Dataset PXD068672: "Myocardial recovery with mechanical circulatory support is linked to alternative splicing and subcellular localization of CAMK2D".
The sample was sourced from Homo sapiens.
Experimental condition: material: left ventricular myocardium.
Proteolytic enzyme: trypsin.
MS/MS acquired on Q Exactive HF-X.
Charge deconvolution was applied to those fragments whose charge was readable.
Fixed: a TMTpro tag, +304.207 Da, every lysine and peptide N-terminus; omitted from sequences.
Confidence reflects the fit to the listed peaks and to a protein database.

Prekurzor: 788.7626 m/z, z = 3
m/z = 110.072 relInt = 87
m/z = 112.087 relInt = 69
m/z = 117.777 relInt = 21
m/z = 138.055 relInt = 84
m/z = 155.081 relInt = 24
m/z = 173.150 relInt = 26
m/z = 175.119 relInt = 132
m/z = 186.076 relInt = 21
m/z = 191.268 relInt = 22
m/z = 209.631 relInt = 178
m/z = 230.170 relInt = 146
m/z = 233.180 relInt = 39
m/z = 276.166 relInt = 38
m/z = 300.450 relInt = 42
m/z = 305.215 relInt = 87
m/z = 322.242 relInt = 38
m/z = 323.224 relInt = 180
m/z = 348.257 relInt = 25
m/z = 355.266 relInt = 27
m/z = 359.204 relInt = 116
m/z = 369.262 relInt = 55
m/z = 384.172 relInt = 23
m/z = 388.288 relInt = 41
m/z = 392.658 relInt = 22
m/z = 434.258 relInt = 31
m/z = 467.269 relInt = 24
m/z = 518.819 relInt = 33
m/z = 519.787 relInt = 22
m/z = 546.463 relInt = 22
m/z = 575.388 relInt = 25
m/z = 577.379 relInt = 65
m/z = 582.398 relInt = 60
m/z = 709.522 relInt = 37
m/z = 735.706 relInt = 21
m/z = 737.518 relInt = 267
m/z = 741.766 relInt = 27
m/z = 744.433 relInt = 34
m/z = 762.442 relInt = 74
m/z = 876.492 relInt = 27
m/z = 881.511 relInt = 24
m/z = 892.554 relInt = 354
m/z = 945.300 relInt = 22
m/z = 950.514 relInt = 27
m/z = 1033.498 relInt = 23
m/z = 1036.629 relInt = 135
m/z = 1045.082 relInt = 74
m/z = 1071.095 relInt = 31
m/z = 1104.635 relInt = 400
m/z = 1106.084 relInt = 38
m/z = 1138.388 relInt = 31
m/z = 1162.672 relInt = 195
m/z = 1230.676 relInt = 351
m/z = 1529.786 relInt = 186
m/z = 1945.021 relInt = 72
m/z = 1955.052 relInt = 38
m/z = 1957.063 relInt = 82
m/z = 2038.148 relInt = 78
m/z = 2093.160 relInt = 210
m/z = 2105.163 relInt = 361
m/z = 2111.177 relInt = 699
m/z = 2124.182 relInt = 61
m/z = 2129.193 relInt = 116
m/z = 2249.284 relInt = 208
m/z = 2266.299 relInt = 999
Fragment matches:
175.119: y1 +R
359.204: y3 +PS
892.554: y5 +TK
1104.635: y7 +PD
737.518: b1 +K
369.262: b1^2+
1036.629: b4 +PSD
518.819: b4^2+
1230.676: y9-H3PO4
1529.786: y12-H3PO4
1162.672: b6-H3PO4
709.522: a1
112.087: imm R-NH3
305.215: tag ion
Rank 1: KPSDGS[Phospho]PDTKPSR (99%)
Chemical formula: C80[13C]21H170N21[15N]6O34P | Mass error: -0.3 ppm | Bond coverage: 6 of 12 | Measured neutral mass: 2363.266 Da | Order not fixed by the main ion series: P2-D4, G5-S6, P7-D8, T9-K10, P11-S12